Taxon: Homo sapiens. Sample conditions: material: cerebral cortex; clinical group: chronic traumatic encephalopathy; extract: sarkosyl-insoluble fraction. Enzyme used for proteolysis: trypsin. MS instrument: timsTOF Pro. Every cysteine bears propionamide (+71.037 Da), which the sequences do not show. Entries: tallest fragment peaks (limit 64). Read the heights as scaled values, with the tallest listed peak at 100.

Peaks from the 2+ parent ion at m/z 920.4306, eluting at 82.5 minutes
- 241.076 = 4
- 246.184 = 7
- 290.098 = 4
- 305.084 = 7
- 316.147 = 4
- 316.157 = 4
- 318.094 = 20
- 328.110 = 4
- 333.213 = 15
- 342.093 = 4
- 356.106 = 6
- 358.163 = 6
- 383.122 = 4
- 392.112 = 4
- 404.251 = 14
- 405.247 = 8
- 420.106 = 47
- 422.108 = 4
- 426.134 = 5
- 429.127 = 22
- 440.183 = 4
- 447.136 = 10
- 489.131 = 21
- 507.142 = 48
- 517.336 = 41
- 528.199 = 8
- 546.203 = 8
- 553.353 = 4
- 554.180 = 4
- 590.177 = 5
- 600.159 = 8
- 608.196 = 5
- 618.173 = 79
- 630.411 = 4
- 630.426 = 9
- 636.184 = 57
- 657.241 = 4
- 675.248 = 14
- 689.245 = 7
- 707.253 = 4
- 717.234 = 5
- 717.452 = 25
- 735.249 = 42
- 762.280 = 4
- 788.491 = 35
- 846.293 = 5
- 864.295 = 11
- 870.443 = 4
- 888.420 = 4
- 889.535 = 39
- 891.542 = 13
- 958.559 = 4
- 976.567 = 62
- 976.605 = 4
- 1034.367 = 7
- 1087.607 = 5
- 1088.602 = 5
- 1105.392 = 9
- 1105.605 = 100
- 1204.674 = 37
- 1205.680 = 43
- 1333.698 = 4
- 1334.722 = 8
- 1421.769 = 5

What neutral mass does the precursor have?
With 1.00728 as the proton mass, (m/z − 1.00728) × 2 = 1838.847 Da.

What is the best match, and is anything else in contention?
[Acetyl]-M[Oxidation]DDSEVESTASILASVK (prob. 99%)

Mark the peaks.
1105.61 [y11]; 618.17 [b5-H2O]; 976.57 [y10]; 636.18 [b5]; 507.14 [b4]; 420.11 [b3]; 1205.68 [y12 isotope]; 735.25 [b6]; 517.34 [y5]; 889.54 [y9]; 1204.67 [y12]; 788.49 [y8]; 717.45 [y7]; 489.13 [b4-H2O]; 318.09 [DDS internal]; 333.21 [y3]; 404.25 [y4]; 864.30 [b7]; 447.14 [DDSE internal]; 1105.39 [b10-H2O]; 305.08 [b2]; 246.18 [y2]; 1034.37 [b9-H2O]; 356.11 [b3-CH4SO]; 358.16 [EVE internal]; 717.23 [b6-H2O]; 846.29 [b7-H2O]; 1087.61 [y11-H2O]; 1088.60 [y11-NH3]; 707.25 [a6]; 1333.70 [y13]; 958.56 [y10-H2O]; 392.11 [a3]; 630.41 [y6]

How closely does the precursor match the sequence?
Computed m/z 920.4300, giving +0.6 ppm error.

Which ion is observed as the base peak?
At m/z 1105.605: y11, corresponding to the last 11 residues (ESTASILASVK), charge 1+.

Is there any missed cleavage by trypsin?
There are none.

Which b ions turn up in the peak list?
b2, b3, b4, b5, b6 and b7.